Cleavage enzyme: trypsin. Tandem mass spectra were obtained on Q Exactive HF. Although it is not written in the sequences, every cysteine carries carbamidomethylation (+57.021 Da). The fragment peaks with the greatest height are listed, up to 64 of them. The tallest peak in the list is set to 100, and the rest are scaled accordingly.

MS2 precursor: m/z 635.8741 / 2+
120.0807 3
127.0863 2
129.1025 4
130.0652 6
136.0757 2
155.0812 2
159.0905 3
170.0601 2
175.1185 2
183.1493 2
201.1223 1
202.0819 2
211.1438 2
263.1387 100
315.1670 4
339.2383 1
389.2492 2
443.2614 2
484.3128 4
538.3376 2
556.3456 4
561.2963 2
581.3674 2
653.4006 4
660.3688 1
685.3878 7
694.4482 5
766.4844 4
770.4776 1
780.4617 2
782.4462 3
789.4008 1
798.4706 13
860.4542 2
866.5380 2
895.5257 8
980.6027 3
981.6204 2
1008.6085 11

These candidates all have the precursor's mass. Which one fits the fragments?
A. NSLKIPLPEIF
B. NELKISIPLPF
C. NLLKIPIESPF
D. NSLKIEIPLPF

NSLKIEIPLPF (D). The matched b and y ions number 6 for A, 5 for B, 2 for C and 9 for D.

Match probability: 0.99
Assignments: 263.1387 y2, 798.4706 b7, 1008.6085 b9, 895.5257 b8, 685.3878 b6, 484.3128 int. LKIE, 315.1670 b3, 556.3456 b5, 120.0807 Imm-F, 183.1493 int. IP-CO, 211.1438 int. IP, 538.3376 b5-H2O, 202.0819 b2, 443.2614 b4, 780.4617 b7-H2O, 770.4776 a7, 201.1223 int. SL